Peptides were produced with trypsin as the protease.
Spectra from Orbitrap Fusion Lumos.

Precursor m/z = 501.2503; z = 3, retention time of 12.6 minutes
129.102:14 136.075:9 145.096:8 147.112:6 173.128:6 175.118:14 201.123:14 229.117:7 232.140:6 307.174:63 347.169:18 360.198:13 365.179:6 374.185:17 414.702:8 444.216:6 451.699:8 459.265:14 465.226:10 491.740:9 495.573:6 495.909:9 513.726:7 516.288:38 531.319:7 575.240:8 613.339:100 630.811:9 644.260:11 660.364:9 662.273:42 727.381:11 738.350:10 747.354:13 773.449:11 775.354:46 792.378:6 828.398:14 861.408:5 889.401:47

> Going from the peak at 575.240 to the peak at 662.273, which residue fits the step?
The peaks are 87.033 apart, matching serine (S) with residue mass 87.032.

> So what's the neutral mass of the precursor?
Computed: 1500.729 Da. Method: (m/z − 1.00728) × 3.

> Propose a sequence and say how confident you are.
TSRDDSLNPGVQGR (prob. 0.99)

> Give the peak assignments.
173.128 int. SL-28, 175.118 y1, 201.123 int. SL, 232.140 y2, 307.174 y6^2+, 360.198 y3, 459.265 y4, 495.573 p-17^3+, 495.909 p-17^3+ isotope, 513.726 b10-17^2+, 516.288 y5, 575.240 b5, 613.339 y6, 644.260 b6-18, 662.273 b6, 727.381 y7, 775.354 b7, 861.408 a8, 889.401 b8

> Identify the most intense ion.
m/z 613.339 is due to y6, that is, the last 6 residues (PGVQGR), charge 1+.

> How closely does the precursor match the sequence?
Calculated m/z: 501.2500; error: +0.7 ppm.

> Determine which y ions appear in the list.
y1, y2, y3, y4, y5, y6 and y7.